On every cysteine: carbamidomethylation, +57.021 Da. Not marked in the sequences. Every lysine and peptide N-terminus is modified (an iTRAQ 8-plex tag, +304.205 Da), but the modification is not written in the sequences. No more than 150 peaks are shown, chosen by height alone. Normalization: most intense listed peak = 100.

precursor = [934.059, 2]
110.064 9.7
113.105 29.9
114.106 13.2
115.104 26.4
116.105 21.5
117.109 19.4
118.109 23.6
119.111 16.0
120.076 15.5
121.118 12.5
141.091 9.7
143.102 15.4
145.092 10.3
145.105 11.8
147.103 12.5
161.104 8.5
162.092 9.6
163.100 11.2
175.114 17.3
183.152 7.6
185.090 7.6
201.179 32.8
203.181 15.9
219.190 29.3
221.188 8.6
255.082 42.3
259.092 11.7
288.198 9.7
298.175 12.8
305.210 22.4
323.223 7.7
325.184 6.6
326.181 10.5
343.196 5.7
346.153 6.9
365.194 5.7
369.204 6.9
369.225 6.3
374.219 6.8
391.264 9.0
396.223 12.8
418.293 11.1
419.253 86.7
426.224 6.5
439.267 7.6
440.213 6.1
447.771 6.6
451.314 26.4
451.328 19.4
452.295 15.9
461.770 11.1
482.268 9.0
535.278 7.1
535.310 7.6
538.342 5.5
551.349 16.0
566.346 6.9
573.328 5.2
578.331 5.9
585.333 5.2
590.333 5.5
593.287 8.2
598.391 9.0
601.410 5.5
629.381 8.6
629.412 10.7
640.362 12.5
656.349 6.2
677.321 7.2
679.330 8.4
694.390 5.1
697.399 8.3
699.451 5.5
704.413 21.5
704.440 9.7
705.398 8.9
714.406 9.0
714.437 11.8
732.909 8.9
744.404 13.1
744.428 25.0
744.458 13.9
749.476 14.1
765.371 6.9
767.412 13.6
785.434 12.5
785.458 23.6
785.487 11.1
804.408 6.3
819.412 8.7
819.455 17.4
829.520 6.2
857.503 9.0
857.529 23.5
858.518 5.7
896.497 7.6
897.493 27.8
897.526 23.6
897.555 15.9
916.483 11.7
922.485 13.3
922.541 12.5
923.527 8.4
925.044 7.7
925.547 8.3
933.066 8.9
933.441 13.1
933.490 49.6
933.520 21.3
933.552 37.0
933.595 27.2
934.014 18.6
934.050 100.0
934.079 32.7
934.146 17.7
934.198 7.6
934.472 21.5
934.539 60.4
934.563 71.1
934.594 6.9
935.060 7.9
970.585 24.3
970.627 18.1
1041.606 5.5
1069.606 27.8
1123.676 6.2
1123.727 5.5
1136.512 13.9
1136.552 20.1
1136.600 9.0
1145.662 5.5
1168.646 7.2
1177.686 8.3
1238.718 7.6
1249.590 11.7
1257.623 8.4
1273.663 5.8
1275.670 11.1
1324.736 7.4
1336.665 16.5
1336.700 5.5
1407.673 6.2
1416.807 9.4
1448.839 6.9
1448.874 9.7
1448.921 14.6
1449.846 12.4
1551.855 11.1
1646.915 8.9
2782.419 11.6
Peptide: NPLDILPSFDK [99%]
PTMs: only the fixed ones
Molecular formula: C72[13C]14H139N19[15N]2O24
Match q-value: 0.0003
Protein match: FAM86 N-terminal domain-containing protein (Ahy_B06g081092, A0A444YK47)
Taxon: Arachis hypogaea
Neutral mass: 1866.103 Da
Order taken from the database: P2-L3, P7-F9
Ions assigned:
b1 419.253
reporter 113.105
y5 897.493
y1 451.314
reporter 115.104
b4 744.428
b6 970.585
reporter 118.109
intact tag 305.210
reporter 116.105
reporter 117.109
reporter 119.111
reporter 114.106
reporter 121.118
a1 391.264
b5 857.503
b3 629.381
precursor-H2O(2+) isotope 925.547
precursor-H2O(2+) 925.044
y2 566.346
y10 1448.839
y7 1123.676

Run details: Biological source: Arachis hypogaea. Conditions of this sample: run type: fraction series; material: shell; extract: high-pH reversed-phase peptide fraction; itraq channels: mixed treatment conditions. Digested with trypsin. Spectrometer: TripleTOF 5600.